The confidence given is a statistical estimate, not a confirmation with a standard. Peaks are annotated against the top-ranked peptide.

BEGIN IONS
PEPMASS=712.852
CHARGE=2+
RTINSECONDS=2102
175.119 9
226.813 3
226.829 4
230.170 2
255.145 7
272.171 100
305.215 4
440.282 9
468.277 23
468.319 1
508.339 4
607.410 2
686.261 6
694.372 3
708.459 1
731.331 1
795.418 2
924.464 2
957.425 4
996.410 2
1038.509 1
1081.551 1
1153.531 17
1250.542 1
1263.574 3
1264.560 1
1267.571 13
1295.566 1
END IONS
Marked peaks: 175.12 y1 +R; 272.17 y2 +P; 731.33 y6; 957.43 y8 +PE; 468.28 b1 +[+304.2071]-Y; 694.37 b3 +PE; 795.42 b4 +T; 924.46 b5 +E; 1038.51 b6 +N; 1153.53 b7 +D; 255.15 y2-NH3; 440.28 a1; 686.26 PETEND internal; 305.22 cleaved tag
Sequence: [+304.2071]-YPETENDPR
Match confidence: 0.99
Elemental formula: C55[13C]7H94N14[15N]2O22
Theoretical neutral mass: 1423.6904 Da
Bond coverage: 7 of 8
Protein: Uncharacterized protein (Bd2035, Q6MLH5)
Residues: 112-120
Organism: Bdellovibrio bacteriovorus
Neutral mass: 1423.689 Da

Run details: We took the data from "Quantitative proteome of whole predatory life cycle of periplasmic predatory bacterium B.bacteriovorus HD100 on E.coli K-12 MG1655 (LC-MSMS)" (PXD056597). organism=Bdellovibrio bacteriovorus HD100. The sample: strain: HD100 and K-12 MG1655; material: cell pellet; genotype: wild type; medium: Ca/HEPES buffer. Proteolysis: trypsin. The experiment used Orbitrap Fusion Lumos as its mass spectrometer.